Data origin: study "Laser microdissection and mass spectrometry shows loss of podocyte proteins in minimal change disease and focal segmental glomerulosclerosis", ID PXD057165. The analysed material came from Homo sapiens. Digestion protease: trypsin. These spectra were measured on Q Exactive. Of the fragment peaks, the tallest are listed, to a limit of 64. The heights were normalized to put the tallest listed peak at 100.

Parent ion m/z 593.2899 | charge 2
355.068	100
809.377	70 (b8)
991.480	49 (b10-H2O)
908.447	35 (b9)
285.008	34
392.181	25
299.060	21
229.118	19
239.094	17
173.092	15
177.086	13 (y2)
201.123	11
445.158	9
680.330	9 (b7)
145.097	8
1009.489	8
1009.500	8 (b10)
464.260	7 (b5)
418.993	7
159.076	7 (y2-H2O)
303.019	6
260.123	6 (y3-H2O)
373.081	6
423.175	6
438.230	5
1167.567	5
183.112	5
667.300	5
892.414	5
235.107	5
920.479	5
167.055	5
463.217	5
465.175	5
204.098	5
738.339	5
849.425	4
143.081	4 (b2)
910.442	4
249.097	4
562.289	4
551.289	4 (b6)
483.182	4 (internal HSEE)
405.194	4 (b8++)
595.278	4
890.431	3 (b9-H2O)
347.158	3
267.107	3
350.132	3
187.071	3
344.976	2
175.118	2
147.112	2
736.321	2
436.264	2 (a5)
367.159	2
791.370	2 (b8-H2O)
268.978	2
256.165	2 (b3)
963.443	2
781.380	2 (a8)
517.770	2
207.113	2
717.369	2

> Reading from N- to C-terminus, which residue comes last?
Serine, S.

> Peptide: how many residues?
12 residues in total.

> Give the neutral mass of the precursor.
Result 1184.565 Da; calc: (m/z − 1.00728) × 2.

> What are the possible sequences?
{"AALAHSEEVTAS": "99%"}

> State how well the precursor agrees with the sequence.
That is an error of -1.8 ppm, since the calculated m/z is 593.2909.

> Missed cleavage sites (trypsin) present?
No missed cleavages.

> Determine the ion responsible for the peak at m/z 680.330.
Identity of m/z 680.330: b7 - the first 7 residues (AALAHSE), charge 1+.

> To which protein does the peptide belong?
Plectin (PLEC, Q15149), residues 2744 to 2755.